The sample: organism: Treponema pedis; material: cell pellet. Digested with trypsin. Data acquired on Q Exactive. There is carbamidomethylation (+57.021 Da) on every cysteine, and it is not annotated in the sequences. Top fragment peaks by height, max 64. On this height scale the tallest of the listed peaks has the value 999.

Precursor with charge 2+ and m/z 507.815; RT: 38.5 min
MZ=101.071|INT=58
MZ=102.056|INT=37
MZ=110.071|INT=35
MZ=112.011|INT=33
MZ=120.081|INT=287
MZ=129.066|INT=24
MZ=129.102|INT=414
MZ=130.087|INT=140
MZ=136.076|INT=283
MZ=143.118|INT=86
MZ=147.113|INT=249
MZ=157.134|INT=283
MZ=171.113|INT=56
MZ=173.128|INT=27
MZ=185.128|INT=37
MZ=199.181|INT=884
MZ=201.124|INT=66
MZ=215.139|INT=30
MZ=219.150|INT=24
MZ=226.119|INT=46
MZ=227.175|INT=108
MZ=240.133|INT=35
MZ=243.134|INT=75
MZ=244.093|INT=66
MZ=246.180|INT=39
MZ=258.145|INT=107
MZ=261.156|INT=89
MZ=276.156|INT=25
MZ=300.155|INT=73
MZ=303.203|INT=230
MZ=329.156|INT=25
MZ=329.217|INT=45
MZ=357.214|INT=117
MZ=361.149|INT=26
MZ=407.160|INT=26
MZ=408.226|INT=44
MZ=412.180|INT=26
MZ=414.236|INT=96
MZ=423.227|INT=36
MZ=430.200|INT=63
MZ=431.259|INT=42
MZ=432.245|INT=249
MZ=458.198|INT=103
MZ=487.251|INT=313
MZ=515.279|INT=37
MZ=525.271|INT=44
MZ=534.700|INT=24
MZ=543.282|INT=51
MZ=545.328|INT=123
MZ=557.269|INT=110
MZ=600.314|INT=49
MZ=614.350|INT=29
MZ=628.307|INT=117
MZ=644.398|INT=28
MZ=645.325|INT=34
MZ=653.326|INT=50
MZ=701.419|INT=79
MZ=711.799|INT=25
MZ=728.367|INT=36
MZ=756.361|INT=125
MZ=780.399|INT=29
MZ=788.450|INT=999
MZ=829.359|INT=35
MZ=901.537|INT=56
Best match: IISGVIEGVK 99%
Formula: C46H83N11O14
Matched intensity: 59%
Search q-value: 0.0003
Stretches of unproven order: none
Fragment assignments: 102.06 = immonium E | 129.10 = y1-H2O | 130.09 = y1-NH3 | 147.11 = y1 | 173.13 = internal IS-CO | 199.18 = a2 | 201.12 = internal IS | 215.14 = internal IE-CO | 227.18 = b2 | 240.13 = internal ISG-H2O | 243.13 = internal IE | 246.18 = y2 | 258.15 = internal ISG | 300.16 = internal IEG | 303.20 = y3 | 357.21 = internal ISGV | 414.24 = y4-H2O | 432.25 = y4 | 545.33 = y5 | 644.40 = y6 | 701.42 = y7 | 788.45 = y8 | 901.54 = y9
Probably co-isolated: GRDEVAQLSSAFNK, 3+, precursor 507.93. Ions: 261.16 = y2 | 329.16 = b3 | 408.23 = y3 | 458.20 = b4 | 557.27 = b5 | 628.31 = b6 | 653.33 = y6 | 756.36 = b7